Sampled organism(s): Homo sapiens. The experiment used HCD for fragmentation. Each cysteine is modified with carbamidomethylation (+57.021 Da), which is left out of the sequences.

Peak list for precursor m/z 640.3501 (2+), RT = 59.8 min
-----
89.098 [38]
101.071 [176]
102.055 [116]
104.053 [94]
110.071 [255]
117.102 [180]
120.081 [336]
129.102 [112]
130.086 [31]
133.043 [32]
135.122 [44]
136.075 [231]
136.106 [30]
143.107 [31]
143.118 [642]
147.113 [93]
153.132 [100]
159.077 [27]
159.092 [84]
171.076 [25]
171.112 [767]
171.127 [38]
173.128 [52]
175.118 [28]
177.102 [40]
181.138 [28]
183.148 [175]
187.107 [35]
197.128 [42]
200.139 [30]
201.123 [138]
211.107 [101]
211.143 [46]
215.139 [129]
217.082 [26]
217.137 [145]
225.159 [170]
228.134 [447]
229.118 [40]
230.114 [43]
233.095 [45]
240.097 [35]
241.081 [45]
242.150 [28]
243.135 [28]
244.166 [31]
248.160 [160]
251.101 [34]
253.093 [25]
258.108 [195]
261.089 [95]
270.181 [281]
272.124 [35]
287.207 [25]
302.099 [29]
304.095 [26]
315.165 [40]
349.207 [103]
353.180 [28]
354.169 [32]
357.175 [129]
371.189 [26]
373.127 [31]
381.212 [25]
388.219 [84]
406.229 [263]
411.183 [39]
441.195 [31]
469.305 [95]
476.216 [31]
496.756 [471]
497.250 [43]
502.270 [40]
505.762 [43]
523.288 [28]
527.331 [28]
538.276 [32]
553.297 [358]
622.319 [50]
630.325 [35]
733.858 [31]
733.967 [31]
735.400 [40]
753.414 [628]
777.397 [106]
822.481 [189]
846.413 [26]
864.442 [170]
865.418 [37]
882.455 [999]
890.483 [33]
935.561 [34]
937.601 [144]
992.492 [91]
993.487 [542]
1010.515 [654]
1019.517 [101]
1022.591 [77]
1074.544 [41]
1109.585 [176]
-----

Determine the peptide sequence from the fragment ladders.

Converting the precursor at m/z 640.3501 (2+) to neutral mass gives 1278.686 Da.

For the y series, read from the C-terminus and start from water plus a proton (19.018):
y1 147.113: +128.095 = K
y2 248.160: +101.047 = T
y3 349.207: +101.047 = T
y4 406.229: +57.022 = G
y5 553.297: +147.068 = F
y7 753.414: +200.117 = possibly L/I + S, or T + V (order not shown)
y8 882.455: +129.041 = E
y9 1010.515: +128.060 = Q
y10 1109.585: +99.070 = V
The gap from the last y ion to the whole peptide (MH+) is 170.11, which corresponds to possibly A + V, or G + L/I (order not shown)

With a proton (1.007) as the starting point, the b ladder from the N-terminus reads:
b2 171.112: +170.105 = possibly A + V, or G + L/I (order not shown)
b3 270.181: +99.069 = V

Together the steps give [170.105 Da]VQE[200.117 Da]FGTTK, with each open stretch written as its mass.

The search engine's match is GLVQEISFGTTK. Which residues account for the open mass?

- GL: calculated 170.106, observed 170.105
- IS: calculated 200.116, observed 200.117
Its calculated mass is 1278.682 Da, and the precursor gives 1278.686.

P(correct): 0.99
Fragment annotation:
147.113 y1
248.160 y2
349.207 y3
406.229 y4
553.297 y5
753.414 y7
882.455 y8
1010.515 y9
505.762 y9²⁺
1109.585 y10
171.112 b2
270.181 b3
129.102 y1-H2O
130.086 y1-NH3
388.219 y4-H2O
622.319 y6-H2O
735.400 y7-H2O
864.442 y8-H2O
993.487 y9-NH3
496.756 y9-H2O²⁺
497.250 y9-NH3²⁺
381.212 b4-NH3
143.118 a2
159.077 internal-GT
173.128 internal-IS-CO
200.139 internal-VQ-CO
201.123 internal-IS
215.139 internal-EI-CO
228.134 internal-VQ
230.114 internal-QE-CO
240.097 internal-QE-H2O
243.135 internal-EI
258.108 internal-QE
353.180 internal-QEI-H2O
357.175 internal-VQE
371.189 internal-QEI
101.071 imm Q
102.055 imm E
120.081 imm F